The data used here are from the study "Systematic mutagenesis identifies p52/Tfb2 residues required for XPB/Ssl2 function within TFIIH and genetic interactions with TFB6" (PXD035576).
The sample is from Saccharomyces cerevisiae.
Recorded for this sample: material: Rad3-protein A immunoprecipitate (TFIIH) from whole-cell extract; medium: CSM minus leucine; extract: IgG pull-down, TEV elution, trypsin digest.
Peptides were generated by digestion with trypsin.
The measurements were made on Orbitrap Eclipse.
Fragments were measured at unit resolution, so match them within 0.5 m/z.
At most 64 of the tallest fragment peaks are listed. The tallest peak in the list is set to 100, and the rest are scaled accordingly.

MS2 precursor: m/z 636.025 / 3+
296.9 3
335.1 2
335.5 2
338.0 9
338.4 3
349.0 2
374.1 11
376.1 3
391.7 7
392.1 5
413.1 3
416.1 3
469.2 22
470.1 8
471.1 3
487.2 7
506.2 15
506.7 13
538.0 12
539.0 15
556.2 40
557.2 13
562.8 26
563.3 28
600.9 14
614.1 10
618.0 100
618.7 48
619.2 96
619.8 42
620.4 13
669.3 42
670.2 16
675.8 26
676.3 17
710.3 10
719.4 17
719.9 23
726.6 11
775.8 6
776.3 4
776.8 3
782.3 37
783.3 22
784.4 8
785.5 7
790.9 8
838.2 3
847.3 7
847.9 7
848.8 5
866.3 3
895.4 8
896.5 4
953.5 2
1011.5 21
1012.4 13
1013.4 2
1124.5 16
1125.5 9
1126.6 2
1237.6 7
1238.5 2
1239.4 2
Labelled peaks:
- 338.0: y2 +YR
- 469.2: y3 +M
- 556.2: y4 +S
- 669.3: y5 +I
- 335.1: y5²⁺
- 782.3: y6 +I
- 391.7: y6²⁺
- 895.4: y7 +I
- 790.9: y13²⁺
- 847.3: y14²⁺ +I
- 413.1: b4
- 1011.5: b9
- 506.2: b9²⁺
- 1124.5: b10 +I
- 563.3: b10²⁺
- 1237.6: b11 +I
- 675.8: b12²⁺ +I
- 719.9: b13²⁺ +S
- 866.3: b15²⁺ +MY
- 710.3: b13-H2O²⁺
- 470.1: y3 iso1
- 557.2: y4 iso1
- 670.2: y5 iso1
- 783.3: y6 iso1
- 896.5: y7 iso1
- 1012.4: b9 iso1
- 1125.5: b10 iso1
- 1238.5: b11 iso1
Top candidate: VLISQVWNAIIISMYR - 0.99
Mods: none | Formula: C89H144N22O22S | Bonds covered: 10 of 15 | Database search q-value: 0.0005 | From protein: 1,3-beta-glucan synthase component FKS1 (FKS1, P38631) | Organism: Saccharomyces cerevisiae | Observed mass: 1905.053 Da | Residues whose order the peaks leave open: V1-L2, Q5-A9